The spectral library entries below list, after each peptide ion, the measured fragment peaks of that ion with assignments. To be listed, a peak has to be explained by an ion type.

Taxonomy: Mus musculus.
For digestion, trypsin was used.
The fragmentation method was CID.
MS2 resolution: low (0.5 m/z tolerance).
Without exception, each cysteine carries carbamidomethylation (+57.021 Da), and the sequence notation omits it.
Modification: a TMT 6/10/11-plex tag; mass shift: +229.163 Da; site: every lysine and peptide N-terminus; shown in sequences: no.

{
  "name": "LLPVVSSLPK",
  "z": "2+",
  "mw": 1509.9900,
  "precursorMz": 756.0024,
  "peaks": [[1168.7, 16, "y9+"], [1055.6, 100, "y8+"], [1038.6, 23, "b8+"], [1021.5, 2, "b8-H2O+ isotope"], [1020.4, 12, "b8-H2O+"], [1010.6, 2, "a8+"], [925.4, 6, "b7+"], [860.3, 2, "y6+ isotope"], [859.3, 11, "y6+"], [839.6, 2, "b6+ isotope"], [838.4, 6, "b6+"], [760.4, 15, "y5+"], [751.4, 3, "b5+"], [746.9, 13, "prec-H2O++"], [673.5, 10, "y4+"], [652.5, 17, "b4+"], [624.3, 2, "a4+"], [586.3, 6, "y3+"], [584.8, 3, "y9++"], [474.2, 5, "y2+ isotope"], [473.2, 55, "y2+"], [457.2, 5, "b2+ isotope"], [456.3, 57, "b2+"], [428.3, 7, "a2+"], [376.3, 6, "y1+"], [343.3, 31, "b1+"], [315.3, 8, "a1+"]]
}
Conf.: very high, 99%

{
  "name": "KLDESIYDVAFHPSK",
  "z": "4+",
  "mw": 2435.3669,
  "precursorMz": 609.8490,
  "peaks": [[939.3, 8, "b12++"], [870.6, 70, "b11++"], [796.7, 64, "b10++"], [761.3, 39, "b9++"], [712.0, 70, "b8++"], [697.2, 3, "y4+"], [626.4, 47, "b12+++"], [561.2, 23, "y3+ isotope"], [560.2, 100, "y3+"], [507.8, 35, "y7++"], [463.1, 10, "y2+"], [408.3, 24, "b3++"], [376.2, 8, "y1+"]]
}
Conf.: very high, 99%

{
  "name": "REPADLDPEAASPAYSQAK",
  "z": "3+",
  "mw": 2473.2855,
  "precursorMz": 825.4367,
  "peaks": [[1481.7, 2, "b12+"], [1449.7, 15, "y12+ isotope"], [1448.7, 17, "y12+"], [1394.6, 1, "b11+"], [1152.5, 1, "y9+ isotope"], [1151.5, 3, "y9+"], [1081.7, 3, "y8+ isotope"], [1080.6, 5, "y8+"], [1050.4, 6, "b18++"], [1027.6, 4, "b7+ isotope"], [1026.5, 10, "b7+"], [994.4, 10, "y7+ isotope"], [993.4, 15, "y7+"], [907.4, 7, "b15++"], [819.5, 2, "prec-H2O+++"], [808.4, 1, "y5-H2O+ isotope"], [807.5, 3, "y5-H2O+"], [798.5, 2, "b5+"], [741.7, 26, "b12++"], [732.4, 7, "b12-H2O++"], [697.7, 9, "b11++"], [662.3, 14, "y4+ or b10++"], [644.4, 2, "y4-H2O+"], [626.7, 3, "b9++"], [575.3, 4, "y3+"], [514.0, 100, "b7++"], [456.3, 2, "b6++"], [447.3, 5, "y2+"], [399.9, 16, "b5++"], [376.3, 5, "y1+"]]
}
Conf.: very high, 99%

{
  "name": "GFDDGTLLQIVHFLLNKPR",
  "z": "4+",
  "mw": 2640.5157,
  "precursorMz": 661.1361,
  "peaks": [[935.3, 36, "b7+"], [910.9, 8, "y13++"], [854.3, 44, "y12++"], [837.1, 7, "b13++"], [823.3, 13, "b6+ isotope"], [822.2, 23, "b6+"], [797.7, 100, "y11++"], [790.9, 10, "b17+++"], [763.4, 9, "b12++"], [733.6, 75, "y10++"], [677.0, 86, "y9++"], [664.4, 3, "b4+"], [629.5, 2, "y3+"], [627.5, 55, "y8++"], [607.5, 14, "y13+++"], [588.9, 4, "b9++"], [569.9, 24, "y12+++"], [558.9, 35, "y7++"], [550.1, 2, "b3+ isotope"], [549.2, 3, "b3+"], [532.2, 10, "y11+++ or b3-NH3+"], [524.9, 18, "b8++"], [485.4, 8, "y6++"], [272.2, 2, "y2+"]]
}
Conf.: very high, 99%